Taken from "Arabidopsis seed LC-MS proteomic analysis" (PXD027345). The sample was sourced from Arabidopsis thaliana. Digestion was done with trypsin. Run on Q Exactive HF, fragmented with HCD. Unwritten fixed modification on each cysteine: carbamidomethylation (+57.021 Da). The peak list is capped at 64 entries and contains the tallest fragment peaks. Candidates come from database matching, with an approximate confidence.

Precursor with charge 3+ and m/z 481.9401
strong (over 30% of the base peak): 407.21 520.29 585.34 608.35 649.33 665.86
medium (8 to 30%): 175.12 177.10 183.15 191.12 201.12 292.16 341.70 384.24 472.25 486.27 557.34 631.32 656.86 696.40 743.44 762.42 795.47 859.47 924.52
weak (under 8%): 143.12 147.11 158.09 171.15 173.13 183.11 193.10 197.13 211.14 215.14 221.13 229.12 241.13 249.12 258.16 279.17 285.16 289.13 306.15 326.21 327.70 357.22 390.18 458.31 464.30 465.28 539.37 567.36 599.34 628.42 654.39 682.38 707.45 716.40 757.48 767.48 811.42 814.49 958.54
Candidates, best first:
  IDTRVPIEITMR, probability 0.99
Modifications: none | Cleavages seen: 9 of 11 | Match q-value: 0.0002 | Precursor neutral mass: 1442.798 Da | Stretches of unproven order: T3-R4, T10-M11
Matched peaks: 175.12 -> y1+, 407.21 -> y3+, 520.29 -> y4+, 649.33 -> y5+, 762.42 -> y6+, 859.47 -> y7+, 958.54 -> y8+, 608.35 -> y10++, 665.86 -> y11++, 229.12 -> b2+, 486.27 -> b4+, 585.34 -> b5+, 682.38 -> b6+, 341.70 -> b6++, 795.47 -> b7+, 924.52 -> b8+, 158.09 -> y1-NH3+, 289.13 -> y2-NH3+, 390.18 -> y3-NH3+, 631.32 -> y5-H2O+, 599.34 -> y10-H2O++, 656.86 -> y11-H2O++, 201.12 -> a2+, 557.34 -> a5+, 654.39 -> a6+, 767.48 -> a7+, 183.15 -> internal PI-CO, 197.13 -> internal VP, 211.14 -> internal PI, 215.14 -> internal IT, 258.16 -> internal TR, 357.22 -> internal TRV, 472.25 -> internal DTRV